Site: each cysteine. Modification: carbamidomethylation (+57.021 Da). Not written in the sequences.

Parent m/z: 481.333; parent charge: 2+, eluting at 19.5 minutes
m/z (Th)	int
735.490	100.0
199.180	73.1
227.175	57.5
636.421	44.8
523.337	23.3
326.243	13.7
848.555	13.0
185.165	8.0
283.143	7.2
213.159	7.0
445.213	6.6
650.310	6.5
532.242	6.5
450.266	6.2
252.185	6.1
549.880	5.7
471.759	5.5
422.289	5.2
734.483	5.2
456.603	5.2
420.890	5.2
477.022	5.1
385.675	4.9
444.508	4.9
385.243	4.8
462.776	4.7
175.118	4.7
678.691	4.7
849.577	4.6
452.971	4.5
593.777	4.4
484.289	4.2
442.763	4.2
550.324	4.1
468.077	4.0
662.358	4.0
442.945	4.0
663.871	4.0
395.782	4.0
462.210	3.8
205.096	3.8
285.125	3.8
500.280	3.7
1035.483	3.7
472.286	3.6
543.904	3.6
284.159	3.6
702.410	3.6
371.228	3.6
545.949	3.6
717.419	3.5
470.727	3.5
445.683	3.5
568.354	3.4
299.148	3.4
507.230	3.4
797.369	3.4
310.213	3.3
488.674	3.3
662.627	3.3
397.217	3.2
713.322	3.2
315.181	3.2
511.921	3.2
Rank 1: LLVITVATK(+4.03)
Estimated confidence: 50%
Runners-up: LLVLTVATK(+4.03) 50%
Mass alone cannot separate the I and L versions.
Neutral mass: 960.651 Da
Peak annotations for the leading candidate: 185.165 (int LV-CO), 199.180 (a2), 213.159 (int LV), 227.175 (b2), 252.185 (y2), 326.243 (b3), 385.243 (int ITVA), 422.289 (y4), 523.337 (y5), 636.421 (y6), 735.490 (y7)

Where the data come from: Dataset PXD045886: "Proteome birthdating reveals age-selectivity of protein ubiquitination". The sample derives from Homo sapiens. The study develops proteome birthdating, which barcodes proteins by their time of synthesis with NeuCode isotopic lysine labels, to measure turnover and the age distribution of ubiquitinated proteins in human cells. These two runs are vehicle (DMSO) treated replicates. Sample conditions: treatment: vehicle (DMSO). Proteins were cut into peptides with trypsin. Peptides were fragmented with HCD and the spectra were recorded on Orbitrap Fusion Lumos.